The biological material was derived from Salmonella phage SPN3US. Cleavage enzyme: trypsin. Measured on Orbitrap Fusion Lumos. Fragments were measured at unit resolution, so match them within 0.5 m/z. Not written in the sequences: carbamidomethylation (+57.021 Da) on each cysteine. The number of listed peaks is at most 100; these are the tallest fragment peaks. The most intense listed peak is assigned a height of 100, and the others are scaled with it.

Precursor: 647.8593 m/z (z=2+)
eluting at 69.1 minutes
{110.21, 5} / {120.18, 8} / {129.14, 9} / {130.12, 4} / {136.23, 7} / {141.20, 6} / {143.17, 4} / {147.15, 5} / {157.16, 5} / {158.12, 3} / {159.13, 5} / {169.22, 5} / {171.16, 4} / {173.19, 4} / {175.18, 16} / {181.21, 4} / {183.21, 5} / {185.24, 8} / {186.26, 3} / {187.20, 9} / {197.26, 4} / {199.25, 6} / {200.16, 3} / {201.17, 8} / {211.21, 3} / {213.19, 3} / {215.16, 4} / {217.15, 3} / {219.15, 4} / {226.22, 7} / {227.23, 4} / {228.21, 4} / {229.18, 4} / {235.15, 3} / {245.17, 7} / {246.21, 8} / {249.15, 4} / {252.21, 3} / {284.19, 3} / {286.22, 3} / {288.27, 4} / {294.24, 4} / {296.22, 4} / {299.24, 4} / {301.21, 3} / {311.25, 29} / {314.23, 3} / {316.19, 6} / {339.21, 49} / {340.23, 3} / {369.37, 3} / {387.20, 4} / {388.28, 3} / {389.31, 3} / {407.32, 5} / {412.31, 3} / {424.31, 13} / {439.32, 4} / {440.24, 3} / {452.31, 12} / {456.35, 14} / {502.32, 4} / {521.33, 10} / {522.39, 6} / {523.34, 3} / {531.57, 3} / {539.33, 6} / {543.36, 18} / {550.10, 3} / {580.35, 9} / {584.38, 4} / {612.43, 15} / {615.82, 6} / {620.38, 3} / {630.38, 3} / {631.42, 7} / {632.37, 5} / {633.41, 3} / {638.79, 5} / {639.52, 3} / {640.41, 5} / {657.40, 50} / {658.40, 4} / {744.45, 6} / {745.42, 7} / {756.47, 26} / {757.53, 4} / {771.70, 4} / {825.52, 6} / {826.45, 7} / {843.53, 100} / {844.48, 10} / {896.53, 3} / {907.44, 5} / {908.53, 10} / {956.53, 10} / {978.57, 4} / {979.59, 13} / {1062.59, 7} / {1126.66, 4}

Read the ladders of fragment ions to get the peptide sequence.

The neutral mass of the precursor (m/z 647.8593, 2+) is 1293.704 Da.

y ions in order from the C-terminus, measured from water plus a proton (19.018):
y1 175.18: +156.16 = R
y2 246.21: +71.03 = A
y4 456.35: +210.14 = tentatively L/I + P, order unknown
y5 543.36: +87.01 = S
y6 657.40: +114.04 = N
y7 756.47: +99.07 = V
y8 843.53: +87.06 = S
y9 956.53: +113.00 = L/I
Mass difference, last y ion to MH+: 338.18 = residues left unassigned

b ions read from the N-terminal end; the starting point is a proton (1.007):
b2 226.22: +225.21 = tentatively K/Q + P, order unknown
b3 339.21: +112.99 = L/I
b4 452.31: +113.10 = L/I
b5 539.33: +87.02 = S

Result: [225.21]LLSVNS[210.14]AR, incomplete where a mass is shown. Read L as L or I.

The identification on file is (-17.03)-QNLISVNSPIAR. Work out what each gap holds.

225.21 Da is (-17.03)-QN, whose residues add up to 225.075.
210.14 Da is PI, whose residues add up to 210.137.
Its calculated mass is 1293.704 Da, and the precursor gives 1293.704.

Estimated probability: 0.99
Fragment annotation:
157.16: y1-18
175.18: y1
226.22: b2
228.21: y2-18
229.18: y2-17
246.21: y2
311.25: a3
339.21: b3
424.31: a4
439.32: y4-17
452.31: b4
456.35: y4
521.33: b5-18
539.33: b5
543.36: y5
620.38: b6-18
640.41: y6-17
657.40: y6
658.40: y6 13C
756.47: y7
757.53: y7 13C
825.52: y8-18
826.45: y8-17
843.53: y8
844.48: y8 13C
908.53: a9
956.53: y9